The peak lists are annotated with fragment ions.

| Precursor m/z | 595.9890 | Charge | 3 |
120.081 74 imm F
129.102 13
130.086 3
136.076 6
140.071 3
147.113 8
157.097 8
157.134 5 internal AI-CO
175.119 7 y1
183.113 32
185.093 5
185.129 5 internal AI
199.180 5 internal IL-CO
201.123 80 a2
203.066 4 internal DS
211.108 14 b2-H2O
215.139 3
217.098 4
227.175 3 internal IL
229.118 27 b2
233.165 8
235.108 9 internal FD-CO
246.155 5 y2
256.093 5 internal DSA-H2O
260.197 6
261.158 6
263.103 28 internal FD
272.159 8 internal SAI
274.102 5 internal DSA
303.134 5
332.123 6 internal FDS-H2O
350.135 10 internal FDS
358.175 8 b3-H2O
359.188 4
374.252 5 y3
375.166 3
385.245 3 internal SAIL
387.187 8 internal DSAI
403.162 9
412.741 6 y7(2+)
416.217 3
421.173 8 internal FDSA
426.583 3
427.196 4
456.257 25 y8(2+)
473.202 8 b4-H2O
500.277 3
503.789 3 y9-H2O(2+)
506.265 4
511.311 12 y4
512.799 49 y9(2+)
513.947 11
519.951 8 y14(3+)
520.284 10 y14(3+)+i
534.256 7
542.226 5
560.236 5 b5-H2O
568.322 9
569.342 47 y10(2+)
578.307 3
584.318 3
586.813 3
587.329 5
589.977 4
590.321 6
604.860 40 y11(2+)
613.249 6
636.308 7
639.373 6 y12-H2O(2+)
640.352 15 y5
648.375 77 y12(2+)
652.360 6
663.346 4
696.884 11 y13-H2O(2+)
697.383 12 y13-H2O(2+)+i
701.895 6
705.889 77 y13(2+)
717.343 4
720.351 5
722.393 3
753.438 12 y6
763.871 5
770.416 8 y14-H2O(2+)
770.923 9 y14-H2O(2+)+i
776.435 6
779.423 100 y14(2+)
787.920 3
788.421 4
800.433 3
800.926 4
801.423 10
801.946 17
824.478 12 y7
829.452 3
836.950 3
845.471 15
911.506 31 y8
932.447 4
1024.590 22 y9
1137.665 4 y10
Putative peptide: EVFDSAILSAIEHKAR
How sure: firm, 99%
Modifications: none
Elemental formula: C79H128N22O25
Theoretical neutral mass: 1784.9421 Da
Mass error: +1.7 ppm
Explained intensity: 75%
Cleavages seen: 14 of 15
Measured neutral mass: 1784.945 Da
Order not shown by the fragments: E1-V2

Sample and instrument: The fragments were produced by HCD. No biological sample was used; the peptides were synthesised.